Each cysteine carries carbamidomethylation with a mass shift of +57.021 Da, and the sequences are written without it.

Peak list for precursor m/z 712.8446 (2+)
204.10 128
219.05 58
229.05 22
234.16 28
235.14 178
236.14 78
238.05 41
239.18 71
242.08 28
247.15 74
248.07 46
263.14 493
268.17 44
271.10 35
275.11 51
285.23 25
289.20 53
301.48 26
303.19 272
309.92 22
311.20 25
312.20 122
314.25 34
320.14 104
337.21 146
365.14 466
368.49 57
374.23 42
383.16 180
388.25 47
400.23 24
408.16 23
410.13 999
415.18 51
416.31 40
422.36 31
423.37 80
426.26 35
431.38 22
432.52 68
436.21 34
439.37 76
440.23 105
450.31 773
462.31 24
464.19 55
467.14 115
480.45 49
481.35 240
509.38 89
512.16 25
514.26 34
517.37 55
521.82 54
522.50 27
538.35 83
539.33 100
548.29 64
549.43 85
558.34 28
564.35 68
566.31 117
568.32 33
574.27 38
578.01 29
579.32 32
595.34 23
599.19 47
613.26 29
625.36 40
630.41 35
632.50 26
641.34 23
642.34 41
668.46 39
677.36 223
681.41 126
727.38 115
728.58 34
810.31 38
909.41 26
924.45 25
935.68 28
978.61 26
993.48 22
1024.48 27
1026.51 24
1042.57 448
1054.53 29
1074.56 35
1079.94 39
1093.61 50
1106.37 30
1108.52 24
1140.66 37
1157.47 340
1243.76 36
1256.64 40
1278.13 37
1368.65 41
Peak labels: 450.31 y4+ | 564.35 y5+ | 727.38 y6+ | 1042.57 y9+ | 1157.47 y10+ | 1256.64 y11+ | 677.36 y12++ | 268.17 b3+ | 383.16 b4+ | 1024.48 y9-H2O+ | 365.14 b4-H2O+ | 462.31 b5-H2O+
Candidates:
  APVDPAM[Oxidation]YNTTTK | high, 99%
Modifications: oxidation on M7
Formula: C61H97N15O22S
Calculated mass: 1423.6653 Da
Precursor error: +6.5 ppm
Cleavages seen: 7 of 12
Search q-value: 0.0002

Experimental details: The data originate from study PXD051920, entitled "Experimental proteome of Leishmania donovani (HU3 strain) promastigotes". The sample under study is from Leishmania donovani. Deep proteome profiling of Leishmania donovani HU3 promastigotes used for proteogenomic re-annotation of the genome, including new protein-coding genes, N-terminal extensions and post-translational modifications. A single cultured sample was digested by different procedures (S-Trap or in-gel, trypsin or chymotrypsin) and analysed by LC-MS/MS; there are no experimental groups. Sample conditions: strain: HU3; material: promastigote cells; time: mid-logarithmic growth phase; medium: RPMI with 10% fetal bovine serum and hemin. The digesting enzyme was trypsin. The instrument was LTQ Orbitrap Velos. Fragment tolerance: 0.5 m/z.